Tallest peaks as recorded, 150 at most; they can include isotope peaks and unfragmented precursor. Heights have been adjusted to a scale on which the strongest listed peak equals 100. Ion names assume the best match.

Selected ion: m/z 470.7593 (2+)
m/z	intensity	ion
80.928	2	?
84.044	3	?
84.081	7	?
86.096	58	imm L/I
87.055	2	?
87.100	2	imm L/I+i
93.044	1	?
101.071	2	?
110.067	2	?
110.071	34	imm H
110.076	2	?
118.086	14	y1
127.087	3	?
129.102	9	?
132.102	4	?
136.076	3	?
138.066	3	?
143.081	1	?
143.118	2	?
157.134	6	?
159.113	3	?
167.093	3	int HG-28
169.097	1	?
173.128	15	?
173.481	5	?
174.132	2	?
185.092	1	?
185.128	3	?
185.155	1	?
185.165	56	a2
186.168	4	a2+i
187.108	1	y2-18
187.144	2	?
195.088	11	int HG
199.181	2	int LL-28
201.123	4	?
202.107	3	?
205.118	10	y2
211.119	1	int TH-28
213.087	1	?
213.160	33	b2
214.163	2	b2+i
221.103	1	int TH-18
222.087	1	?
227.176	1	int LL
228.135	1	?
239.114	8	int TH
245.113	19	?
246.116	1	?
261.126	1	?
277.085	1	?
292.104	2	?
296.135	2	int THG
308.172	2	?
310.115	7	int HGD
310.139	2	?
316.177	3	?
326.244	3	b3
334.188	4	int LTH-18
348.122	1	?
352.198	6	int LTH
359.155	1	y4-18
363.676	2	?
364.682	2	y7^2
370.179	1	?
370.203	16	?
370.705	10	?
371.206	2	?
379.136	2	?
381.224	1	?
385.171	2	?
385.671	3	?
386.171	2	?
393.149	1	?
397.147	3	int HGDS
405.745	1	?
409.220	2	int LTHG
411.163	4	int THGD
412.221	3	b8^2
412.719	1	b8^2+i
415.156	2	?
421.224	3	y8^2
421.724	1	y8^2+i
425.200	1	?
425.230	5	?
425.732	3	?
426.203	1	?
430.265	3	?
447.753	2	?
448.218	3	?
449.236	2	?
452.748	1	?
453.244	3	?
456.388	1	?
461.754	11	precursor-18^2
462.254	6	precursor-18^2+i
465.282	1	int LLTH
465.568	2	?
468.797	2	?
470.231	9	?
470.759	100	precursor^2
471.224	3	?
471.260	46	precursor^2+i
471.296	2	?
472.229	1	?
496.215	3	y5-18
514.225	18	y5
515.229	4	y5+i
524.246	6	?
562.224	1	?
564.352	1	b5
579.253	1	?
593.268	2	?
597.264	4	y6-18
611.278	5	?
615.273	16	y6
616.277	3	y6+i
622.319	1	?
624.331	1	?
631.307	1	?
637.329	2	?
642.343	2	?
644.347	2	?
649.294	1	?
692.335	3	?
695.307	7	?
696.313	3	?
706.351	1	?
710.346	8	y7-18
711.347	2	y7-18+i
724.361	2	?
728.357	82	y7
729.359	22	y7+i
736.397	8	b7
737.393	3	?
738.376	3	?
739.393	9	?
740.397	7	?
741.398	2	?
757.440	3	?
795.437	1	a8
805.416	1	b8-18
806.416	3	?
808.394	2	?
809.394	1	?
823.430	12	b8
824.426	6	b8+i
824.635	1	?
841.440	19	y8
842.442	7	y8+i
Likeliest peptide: VLLTHGDSV, 99%
Intensity explained: 69%
Bonds covered: 7 of 8
Source protein: GMP synthase [glutamine-hydrolyzing] (GMPS, P49915)
Protein positions: 149-157
Organism: Homo sapiens
Measured neutral mass: 939.504 Da
Residues whose order the peaks leave open: G6-D7

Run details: Organism(s): Homo sapiens. Protease: none. The fragmentation method was HCD, and the measurements were made on Orbitrap Fusion.